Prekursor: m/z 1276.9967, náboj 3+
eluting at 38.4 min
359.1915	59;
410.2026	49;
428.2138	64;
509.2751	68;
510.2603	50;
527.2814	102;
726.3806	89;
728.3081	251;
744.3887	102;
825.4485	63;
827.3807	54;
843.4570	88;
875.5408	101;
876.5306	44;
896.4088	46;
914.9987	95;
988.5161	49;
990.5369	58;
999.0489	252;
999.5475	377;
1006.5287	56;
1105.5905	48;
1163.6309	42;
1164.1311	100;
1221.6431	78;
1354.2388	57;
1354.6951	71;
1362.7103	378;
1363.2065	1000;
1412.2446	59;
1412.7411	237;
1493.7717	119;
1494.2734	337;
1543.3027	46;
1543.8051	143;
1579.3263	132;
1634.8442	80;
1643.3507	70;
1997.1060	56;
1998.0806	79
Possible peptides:
1. GSITSVQAVYVPADDLTDPAPATTFAHLDATTVLSRK, 90%
Formula: C169H270N44O57
Error: +2.6 ppm
Matched intensity: 75%
Cleavages seen: 9 of 36
Protein match: ATP synthase subunit beta (atpD, F0RER9)
Location: 327-363
Neutral mass: 3827.968 Da
Stretches of unproven order: G1-T4, S5-A8, P12-D15, L16-D18, P19-A20, P21-D29, A30-K37
Annotation: {"359.1915": "b4", "428.2138": "b5-H2O", "527.2814": "b6-H2O", "726.3806": "b8-H2O", "744.3887": "b8", "825.4485": "b9-H2O", "843.4570": "b9", "875.5408": "y8", "914.9987": "y17^2+", "988.5161": "b10-H2O", "990.5369": "y19-NH3^2+", "999.0489": "y19^2+", "999.5475": "y19^2+ iso1", "1006.5287": "b10", "1105.5905": "b11", "1163.6309": "y22^2+", "1164.1311": "y22^2+ iso1", "1354.6951": "b27-H2O^2+", "1362.7103": "y26^2+", "1363.2065": "y26^2+ iso1", "1412.2446": "y27^2+", "1493.7717": "y28^2+", "1494.2734": "y28^2+ iso1", "1543.3027": "y29^2+", "1543.8051": "y29^2+ iso1", "1997.1060": "y19"}

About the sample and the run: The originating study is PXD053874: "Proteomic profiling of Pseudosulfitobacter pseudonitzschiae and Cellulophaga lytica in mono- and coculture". Organisms in this study: Cellulophaga lytica and Pseudosulfitobacter pseudonitzschiae. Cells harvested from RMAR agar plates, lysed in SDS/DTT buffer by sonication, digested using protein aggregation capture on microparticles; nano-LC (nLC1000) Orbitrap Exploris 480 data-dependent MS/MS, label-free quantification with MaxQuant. The sample: material: cells from agar colonies; medium: RMAR agar (1.2% agar). Protein digestion was performed with trypsin. For these measurements the instrument was Orbitrap Exploris 480 and fragmentation was done by HCD.